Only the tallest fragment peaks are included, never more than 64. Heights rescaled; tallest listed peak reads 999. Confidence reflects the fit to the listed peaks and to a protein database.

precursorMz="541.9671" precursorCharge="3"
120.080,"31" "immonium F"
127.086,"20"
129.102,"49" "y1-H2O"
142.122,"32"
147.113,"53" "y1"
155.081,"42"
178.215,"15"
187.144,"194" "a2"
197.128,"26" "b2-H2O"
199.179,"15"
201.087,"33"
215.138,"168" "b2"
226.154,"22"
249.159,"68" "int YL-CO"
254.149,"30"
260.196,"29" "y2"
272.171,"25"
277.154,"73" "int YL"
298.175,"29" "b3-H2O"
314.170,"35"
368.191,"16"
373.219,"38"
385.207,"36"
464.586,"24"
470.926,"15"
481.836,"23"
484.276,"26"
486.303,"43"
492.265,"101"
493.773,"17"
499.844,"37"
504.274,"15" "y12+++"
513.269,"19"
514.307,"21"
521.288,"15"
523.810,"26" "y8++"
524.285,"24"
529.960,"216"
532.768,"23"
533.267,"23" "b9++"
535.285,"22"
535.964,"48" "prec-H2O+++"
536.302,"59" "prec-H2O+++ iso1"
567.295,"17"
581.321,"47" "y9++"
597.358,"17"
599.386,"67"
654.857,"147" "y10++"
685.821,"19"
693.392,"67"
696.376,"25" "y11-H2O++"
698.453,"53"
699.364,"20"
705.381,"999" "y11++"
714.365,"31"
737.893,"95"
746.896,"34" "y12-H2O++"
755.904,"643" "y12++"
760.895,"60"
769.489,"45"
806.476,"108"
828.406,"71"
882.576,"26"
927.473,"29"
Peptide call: ITTFDRPAYLWLK
Match confidence: secure
Elemental formula: C79H118N18O19
Matched intensity: 62%
Measured neutral mass: 1622.879 Da
Order not shown by the fragments: R6-Y9, L10-W11

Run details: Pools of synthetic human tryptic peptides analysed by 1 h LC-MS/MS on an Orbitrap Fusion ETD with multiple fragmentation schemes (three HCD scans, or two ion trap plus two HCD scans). Experimental condition: run type: standard. The fragments were produced by HCD. No biological sample was used; the peptides were synthesised.